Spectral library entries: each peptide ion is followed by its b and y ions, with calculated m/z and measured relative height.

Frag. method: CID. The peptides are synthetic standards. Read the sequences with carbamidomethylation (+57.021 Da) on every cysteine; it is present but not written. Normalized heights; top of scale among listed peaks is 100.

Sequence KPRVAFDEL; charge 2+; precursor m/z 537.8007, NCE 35
226.1550	3	b2
241.1659	1	b4²⁺
261.1445	5	y2
350.2187	3	b6²⁺
376.1714	2	y3
382.2561	2	b3
407.7321	56	b7²⁺
425.2269	1	y7²⁺
472.2534	100	b8²⁺
473.7533	4	y8²⁺
481.3245	26	b4
523.2399	3	y4
552.3616	8	b5
594.2770	1	y5
693.3454	1	y6
699.4301	13	b6
814.4570	35	b7
849.4465	5	y7
943.4996	9	b8
946.4993	24	y8

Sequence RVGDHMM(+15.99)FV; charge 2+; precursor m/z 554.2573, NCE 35
214.6162	1	b4²⁺
256.1768	1	b2
265.1547	8	y2
283.1457	3	b5²⁺
313.1983	3	b3
340.6484	1	y5²⁺
348.6660	14	b6²⁺
398.1618	1	y6²⁺
412.1901	9	y3
422.1837	100	b7²⁺
428.2252	12	b4
476.2068	1	y8²⁺
495.7178	85	b8²⁺
543.2305	5	y4
565.2841	15	b5
680.2895	5	y5
696.3246	20	b6
795.3164	1	y6
843.3600	13	b7
852.3379	1	y7
951.4063	1	y8
990.4284	1	b8

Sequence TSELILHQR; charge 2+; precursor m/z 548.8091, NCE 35
175.1190	7	y1
189.0870	7	b2
277.1639	2	y4²⁺
303.1775	35	y2
318.1296	22	b3
333.7059	3	y5²⁺
390.2480	15	y6²⁺
431.2137	39	b4
440.2365	100	y3
454.7693	37	y7²⁺
461.7533	1	b8²⁺
498.2853	30	y8²⁺
553.3205	84	y4
657.3818	11	b6
666.4045	99	y5
779.4886	42	y6
794.4407	25	b7
908.5312	18	y7
922.4993	9	b8
995.5632	1	y8

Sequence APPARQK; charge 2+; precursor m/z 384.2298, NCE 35
147.1128	46	y1
169.0972	4	b2
247.1477	3	b5²⁺
266.1499	21	b3
275.1714	32	y2
300.1848	6	y5²⁺
311.1770	10	b6²⁺
337.1870	4	b4
348.7112	9	y6²⁺
431.2725	3	y3
493.2881	36	b5
502.3096	42	y4
599.3624	1	y5
621.3467	100	b6
696.4152	1	y6

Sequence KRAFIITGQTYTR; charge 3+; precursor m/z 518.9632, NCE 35
175.1190	7	y1
220.1186	1	y3²⁺
252.1581	1	b4²⁺
276.1666	12	y2
285.2033	2	b2
308.7001	14	b5²⁺
334.6718	7	y5²⁺
356.2405	5	b3
363.1825	2	y6²⁺
365.2421	71	b6²⁺
413.7063	27	y7²⁺
415.7660	44	b7²⁺
439.2299	47	y3
444.2767	28	b8²⁺
470.2484	10	y8²⁺
503.3089	14	b4
508.3060	34	b9²⁺
526.7904	1	y9²⁺
540.2776	88	y4
558.8298	15	b10²⁺
600.3246	3	y10²⁺
616.3929	50	b5
640.3615	10	b11²⁺
668.3362	45	y5
690.8853	7	b12²⁺
713.8937	16	y12²⁺
725.3577	100	y6
729.4770	65	b6
826.4053	87	y7
830.5247	13	b7
887.5461	6	b8
939.4894	6	y8
1015.6047	1	b9
1052.5735	1	y9
1116.6523	1	b10
1199.6418	1	y10
1279.7157	1	b11

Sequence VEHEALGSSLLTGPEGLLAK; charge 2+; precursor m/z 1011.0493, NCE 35
331.2340	5	y3
366.1772	9	b3
444.3181	3	y4
495.2198	15	b4
501.3395	9	y5
556.3397	1	y11²⁺
566.2569	26	b5
619.3248	1	b12²⁺
630.3821	2	y6
643.3718	1	y13²⁺
647.8355	2	b13²⁺
679.3409	72	b6
696.3619	1	b14²⁺
727.4349	24	y7
728.4245	9	y15²⁺
736.3624	29	b7
760.8832	1	b15²⁺
784.4564	100	y8
789.3939	2	b16²⁺
823.3945	35	b8
828.4644	2	y17²⁺
885.5040	67	y9
896.9938	75	y18²⁺
910.4265	18	b9
937.9965	7	b19²⁺
998.5881	51	y10
1023.5106	15	b10
1111.6721	29	y11
1136.5946	51	b11
1198.7042	38	y12
1237.6423	62	b12
1285.7362	26	y13
1294.6637	14	b13
1342.7577	99	y14
1391.7166	2	b14
1455.8417	24	y15
1520.7592	8	b15
1526.8788	24	y16
1577.7805	2	b16
1655.9214	9	y17
1690.8646	6	b17
1792.9803	1	y18
1803.9487	8	b18